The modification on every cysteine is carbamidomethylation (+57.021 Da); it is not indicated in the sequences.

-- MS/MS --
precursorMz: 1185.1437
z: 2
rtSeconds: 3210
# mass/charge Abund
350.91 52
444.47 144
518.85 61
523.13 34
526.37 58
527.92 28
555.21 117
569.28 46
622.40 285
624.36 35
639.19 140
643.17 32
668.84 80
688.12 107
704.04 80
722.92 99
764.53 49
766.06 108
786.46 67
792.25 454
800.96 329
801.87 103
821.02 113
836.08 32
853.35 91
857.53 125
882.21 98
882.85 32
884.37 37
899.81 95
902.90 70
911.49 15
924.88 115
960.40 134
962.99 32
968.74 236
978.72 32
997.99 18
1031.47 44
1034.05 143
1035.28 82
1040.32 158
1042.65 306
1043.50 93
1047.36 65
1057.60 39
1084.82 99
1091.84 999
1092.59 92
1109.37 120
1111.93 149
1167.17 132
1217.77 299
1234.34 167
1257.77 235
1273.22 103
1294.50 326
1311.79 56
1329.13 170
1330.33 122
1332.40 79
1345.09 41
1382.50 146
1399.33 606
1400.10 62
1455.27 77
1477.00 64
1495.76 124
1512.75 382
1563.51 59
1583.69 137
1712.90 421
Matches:
- ADVQGSVEALAASLQKIEVEGVR [almost certain]
PTMs: none; Elemental formula: C101H173N29O36; Calculated mass: 2368.2598 Da; Mass error: +5.5 ppm; Explained intensity: 45%; Observed mass: 2368.273 Da; Order not shown by the fragments: A1-D2, G5-V7, S13-L14, Q15-I17, E18-R23
Peak labels: {"688.12": "y6", "1057.60": "y9", "1257.77": "y11", "1399.33": "y13", "1512.75": "y14", "1583.69": "y15", "792.25": "y15 2+", "1712.90": "y16", "978.72": "y19 2+", "1042.65": "y20 2+", "1091.84": "y21 2+", "786.46": "b8", "911.49": "y8-H2O", "1311.79": "y12-NH3", "1495.76": "y14-NH3", "639.19": "b7-H2O", "1294.50": "b14-H2O"}

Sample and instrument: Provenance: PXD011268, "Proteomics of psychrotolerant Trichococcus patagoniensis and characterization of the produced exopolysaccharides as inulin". Species: Trichococcus patagoniensis. Experimental condition: strain: DSM 18806T; material: cells; treatment: growth at 30 °C; extract: French press lysate, in-gel tryptic digest; fraction: gel slice a. Digest: trypsin. Fragment spectra were generated by CID and measured on LTQ Orbitrap. Fragment tolerance: 0.5 m/z.